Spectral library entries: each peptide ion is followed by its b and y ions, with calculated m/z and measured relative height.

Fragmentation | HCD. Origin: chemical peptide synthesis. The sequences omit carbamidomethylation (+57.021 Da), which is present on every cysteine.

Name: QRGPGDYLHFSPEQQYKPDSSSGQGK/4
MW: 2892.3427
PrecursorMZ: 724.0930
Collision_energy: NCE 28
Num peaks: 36
147.113 34 y_1+
204.134 91 y_2+
387.680 28 b_7++
431.699 81 y_9++
444.222 25 b_8++
476.246 21 y_5+
495.746 55 y_10++
512.752 370 b_9++
538.255 28 b_14+++
563.278 22 y_6+
577.278 42 y_11++
586.286 156 b_10++
611.290 145 b_6+
629.802 220 b_11++
650.310 75 y_7+
669.645 250 y_18+++
678.328 30 b_12++
705.336 108 y_13++
742.849 170 b_13++
748.687 60 b_19+++
761.694 127 y_20+++
774.353 82 b_7+
806.879 102 b_14++
818.384 201 y_15++
861.900 349 y_16++
862.390 999 y_9+
870.402 45 y_24+++
870.908 179 b_15++
887.437 252 b_8+
897.413 40 b_24+++
935.434 333 y_17++
952.440 175 b_16++
990.485 52 y_10+
1003.964 80 y_18++
1016.487 47 b_17++
1258.596 33 b_11+

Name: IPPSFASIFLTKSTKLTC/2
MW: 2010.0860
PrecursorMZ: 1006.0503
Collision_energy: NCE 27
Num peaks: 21
179.048 73 y_1+
211.144 131 b_2+
542.297 48 b_5+
613.334 60 b_6+
700.366 46 b_7+
709.355 50 y_6+
809.964 141 b_15++
813.451 75 b_8+
866.506 155 b_16++
900.982 161 y_16++
917.030 128 b_17++
938.498 84 y_8+
949.508 999 y_17++
960.519 43 b_9+
1073.603 32 b_10+
1198.650 109 y_10+
1302.746 39 b_12+
1311.734 47 y_11+
1398.766 50 y_12+
1469.803 41 y_13+
1800.956 143 y_16+

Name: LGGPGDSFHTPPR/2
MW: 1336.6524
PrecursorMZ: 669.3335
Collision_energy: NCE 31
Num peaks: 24
171.113 58 b_2+
175.119 138 y_1+
228.134 44 b_3+
272.172 92 y_2+
369.224 999 y_3+
421.219 46 y_7++
470.272 331 y_4+
478.733 30 y_8++
497.235 47 b_6+
507.244 22 y_9++
533.751 18 b_11++
555.770 589 y_10++
584.281 576 y_11++
607.331 280 y_5+
612.791 397 y_12++
754.399 135 y_6+
841.432 280 y_7+
868.395 130 b_9+
956.458 110 y_8+
969.442 236 b_10+
1013.480 139 y_9+
1110.533 84 y_10+
1167.554 53 y_11+
1224.576 108 y_12+

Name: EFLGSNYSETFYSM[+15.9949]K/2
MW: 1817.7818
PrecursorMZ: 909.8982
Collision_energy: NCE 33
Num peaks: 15
147.113 110 y_1+
277.118 999 b_2+
294.148 257 y_2+
381.180 659 y_3+
390.202 64 b_3+
544.244 451 y_4+
691.312 228 y_5+
792.360 264 y_6+
921.402 168 y_7+
1008.434 382 y_8+
1171.498 184 y_9+
1285.541 80 y_10+
1372.573 85 y_11+
1429.594 193 y_12+
1542.678 61 y_13+

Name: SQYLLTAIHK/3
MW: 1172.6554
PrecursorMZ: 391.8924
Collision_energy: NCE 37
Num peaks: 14
147.113 195 y_1+
216.098 999 b_2+
234.650 11 y_4++
284.172 834 y_2+
285.174 138 y_5++
341.716 53 y_6++
379.161 390 b_3+
397.256 148 y_3+
398.258 38 y_7++
468.293 172 y_4+
492.245 29 b_4+
569.341 232 y_5+
682.425 101 y_6+
795.509 31 y_7+

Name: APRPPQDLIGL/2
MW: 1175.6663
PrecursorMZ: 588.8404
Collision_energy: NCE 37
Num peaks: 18
132.102 88 y_1+
169.097 11 b_2+
189.123 140 y_2+
302.207 27 y_3+
324.185 24 b_6++
325.198 77 b_3+
381.698 211 b_7++
422.251 7 b_4+
438.240 73 b_8++
494.782 11 b_9++
523.293 17 b_10++
647.362 42 b_6+
762.389 999 b_7+
852.483 10 y_8+
875.473 478 b_8+
988.557 81 b_9+
1008.584 7 y_9+
1045.579 44 b_10+

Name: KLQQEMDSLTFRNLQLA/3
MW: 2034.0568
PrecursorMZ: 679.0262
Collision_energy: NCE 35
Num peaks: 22
203.139 999 y_2+
242.186 147 b_2+
314.177 97 b_5++
331.198 45 y_3+
370.245 189 b_3+
437.210 37 b_7++
444.282 15 y_4+
480.726 79 b_8++
498.303 79 b_4+
587.792 69 b_10++
627.346 235 b_5+
714.426 55 y_6+
739.377 119 b_12++
758.387 103 b_6+
796.398 399 b_13++
852.941 461 b_14++
873.413 206 b_7+
916.970 569 b_15++
960.445 219 b_8+
962.542 222 y_8+
973.512 21 b_16++
1073.530 67 b_9+